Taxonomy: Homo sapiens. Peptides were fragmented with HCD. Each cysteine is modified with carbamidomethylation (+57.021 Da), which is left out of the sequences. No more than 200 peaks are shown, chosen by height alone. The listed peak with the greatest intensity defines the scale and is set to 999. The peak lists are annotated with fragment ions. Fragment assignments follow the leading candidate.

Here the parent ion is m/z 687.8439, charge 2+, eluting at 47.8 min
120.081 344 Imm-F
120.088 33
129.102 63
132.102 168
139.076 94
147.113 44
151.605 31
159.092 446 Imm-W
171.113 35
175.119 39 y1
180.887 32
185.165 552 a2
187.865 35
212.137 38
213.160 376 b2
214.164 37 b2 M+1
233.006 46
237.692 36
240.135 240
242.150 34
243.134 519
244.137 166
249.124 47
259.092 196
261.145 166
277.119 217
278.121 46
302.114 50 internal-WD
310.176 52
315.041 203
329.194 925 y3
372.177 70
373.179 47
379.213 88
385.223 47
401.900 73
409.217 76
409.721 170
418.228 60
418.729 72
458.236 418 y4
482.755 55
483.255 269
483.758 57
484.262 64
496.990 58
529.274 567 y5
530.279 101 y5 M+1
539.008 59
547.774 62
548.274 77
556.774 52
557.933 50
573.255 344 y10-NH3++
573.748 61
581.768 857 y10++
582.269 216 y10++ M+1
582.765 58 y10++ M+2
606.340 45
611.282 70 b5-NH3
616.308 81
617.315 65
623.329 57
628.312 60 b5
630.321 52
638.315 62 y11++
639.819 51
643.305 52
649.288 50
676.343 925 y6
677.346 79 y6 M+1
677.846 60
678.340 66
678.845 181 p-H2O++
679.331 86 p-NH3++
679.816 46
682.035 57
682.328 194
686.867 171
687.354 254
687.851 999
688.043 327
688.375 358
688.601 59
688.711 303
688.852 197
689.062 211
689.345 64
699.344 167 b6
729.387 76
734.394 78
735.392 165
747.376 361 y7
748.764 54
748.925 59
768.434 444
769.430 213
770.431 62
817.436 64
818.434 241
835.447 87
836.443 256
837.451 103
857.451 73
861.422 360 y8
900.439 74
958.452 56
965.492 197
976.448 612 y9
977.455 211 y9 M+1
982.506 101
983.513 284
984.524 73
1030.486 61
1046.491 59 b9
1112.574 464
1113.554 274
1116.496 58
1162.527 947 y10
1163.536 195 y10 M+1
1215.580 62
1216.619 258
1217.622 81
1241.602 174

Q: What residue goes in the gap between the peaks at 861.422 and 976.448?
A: With a residue mass of 115.027, aspartate (D) matches the gap of 115.026.

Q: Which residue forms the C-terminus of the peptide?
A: Arginine, written R.

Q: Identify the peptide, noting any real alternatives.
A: VLWDNAFAEPGR, very strong

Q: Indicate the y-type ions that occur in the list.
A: y1, y3, y4, y5, y6, y7, y8, y9, y10 and y11.

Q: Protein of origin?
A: Signal transducer and activator of transcription 5A (STAT5A, P42229), residues 482 to 493 (not unique: other genes encoding it, 1).

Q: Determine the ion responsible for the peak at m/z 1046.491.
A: That's b9 at m/z 1046.491, in other words the first 9 residues (VLWDNAFAE), charge 1+.

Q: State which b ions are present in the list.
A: b2, b5, b6 and b9.